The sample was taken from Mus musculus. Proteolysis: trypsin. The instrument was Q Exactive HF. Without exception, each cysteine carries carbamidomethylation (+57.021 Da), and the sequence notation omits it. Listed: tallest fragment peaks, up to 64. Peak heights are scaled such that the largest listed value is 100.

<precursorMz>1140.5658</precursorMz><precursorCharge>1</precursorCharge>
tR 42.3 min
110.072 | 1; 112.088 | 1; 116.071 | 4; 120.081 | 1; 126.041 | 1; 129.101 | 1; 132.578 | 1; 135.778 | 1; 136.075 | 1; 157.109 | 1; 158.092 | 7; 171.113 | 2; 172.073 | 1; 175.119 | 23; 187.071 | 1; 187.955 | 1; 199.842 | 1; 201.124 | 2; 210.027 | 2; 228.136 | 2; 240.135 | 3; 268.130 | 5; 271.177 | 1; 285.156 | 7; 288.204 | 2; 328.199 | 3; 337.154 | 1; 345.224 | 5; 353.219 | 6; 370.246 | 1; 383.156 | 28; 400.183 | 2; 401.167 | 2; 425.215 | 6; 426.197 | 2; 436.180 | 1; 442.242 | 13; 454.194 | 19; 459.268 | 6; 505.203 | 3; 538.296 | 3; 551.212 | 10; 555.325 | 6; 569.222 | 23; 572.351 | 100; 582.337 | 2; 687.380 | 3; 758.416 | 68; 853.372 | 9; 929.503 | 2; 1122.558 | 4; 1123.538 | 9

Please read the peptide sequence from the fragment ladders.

The precursor, m/z 1140.5658 with charge state 1+, has neutral mass 1139.559 Da.

y series, C-terminal residue first, counted from water plus a proton (19.018):
y1 175.119: +156.101 = R
y2 288.204: +113.085 = L/I
y3 345.224: +57.020 = G
y4 459.268: +114.044 = N
y5 572.351: +113.083 = L/I
y6 687.380: +115.029 = D
y7 758.416: +71.036 = A
MH+ - last y ion: 382.15 = an unresolved gap

Start at 1.007 (a proton) and follow the b series from the N-terminus:
b 268.130: +267.123 = an unresolved gap
b 383.156: +115.026 = D
b 454.194: +71.038 = A
b 569.222: +115.028 = D
b 853.372: +284.150 = a gap, perhaps Q + R
How far from the last b ion to MH+ minus water? 269.18 = a gap, perhaps L/I + R

The steps fix [gap 267.123]DADLNGLR, where a mass stands for residues that they leave open. I and L are not distinguished.

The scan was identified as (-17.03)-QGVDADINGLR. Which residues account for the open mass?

- (-17.03)-QGV: calculated 267.122, observed 267.123
Peptide mass: 1139.557 Da (calculated).

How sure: 99%
Peak annotations:
112.088 → imm(R-17)
157.109 → y1-18
171.113 → int GL
172.073 → int NG
175.119 → y1
187.071 → int DA
228.136 → int IN
240.135 → a3
268.130 → b3
285.156 → int ING
288.204 → y2
345.224 → y3
383.156 → b4
400.183 → int DING
401.167 → int VDAD
426.197 → a5
436.180 → b5-18
454.194 → b5
459.268 → y4
551.212 → b6-18
555.325 → y5-17
569.222 → b6
572.351 → y5
687.380 → y6
758.416 → y7
853.372 → b9
1122.558 → parent-18
1123.538 → parent-17